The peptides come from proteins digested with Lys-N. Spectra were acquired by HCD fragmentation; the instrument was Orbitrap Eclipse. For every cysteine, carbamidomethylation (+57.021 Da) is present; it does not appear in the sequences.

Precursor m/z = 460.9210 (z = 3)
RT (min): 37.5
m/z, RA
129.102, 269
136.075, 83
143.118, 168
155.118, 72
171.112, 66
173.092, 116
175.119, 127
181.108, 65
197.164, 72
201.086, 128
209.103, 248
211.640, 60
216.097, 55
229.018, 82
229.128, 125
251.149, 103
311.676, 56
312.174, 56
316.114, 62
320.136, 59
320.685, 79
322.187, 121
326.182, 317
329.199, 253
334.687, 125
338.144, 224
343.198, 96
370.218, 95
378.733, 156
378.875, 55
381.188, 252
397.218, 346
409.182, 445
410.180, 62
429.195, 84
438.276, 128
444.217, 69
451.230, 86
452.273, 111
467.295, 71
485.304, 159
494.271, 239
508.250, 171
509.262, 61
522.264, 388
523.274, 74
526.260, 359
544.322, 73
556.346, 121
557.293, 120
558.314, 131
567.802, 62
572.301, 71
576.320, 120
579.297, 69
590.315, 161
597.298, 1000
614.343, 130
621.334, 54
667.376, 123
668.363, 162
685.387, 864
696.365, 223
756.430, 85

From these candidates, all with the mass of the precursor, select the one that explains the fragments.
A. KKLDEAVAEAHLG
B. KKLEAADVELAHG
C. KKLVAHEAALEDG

Answer: A (KKLDEAVAEAHLG). Matched b and y ions: 10 for A, 4 for B and 1 for C.

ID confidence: 99%
Annotated peaks:
129.102 b2(2+)
171.112 y2-H2O
173.092 int. EA-CO
181.108 int. AH-CO
201.086 int. EA
209.103 int. AH
251.149 int. HL
316.114 int. DEA
320.136 int. EAH-H2O
322.187 int. AHL
326.182 y3
334.687 b6-NH3(2+)
338.144 int. EAH
343.198 b6(2+)
397.218 y4
409.182 int. AEAH
429.195 int. LDEA
451.230 int. EAHL
467.295 b4-H2O
485.304 b4
508.250 y5-H2O
526.260 y5
597.298 y6
614.343 b5
667.376 b6-H2O
668.363 b6-NH3
685.387 b6
696.365 y7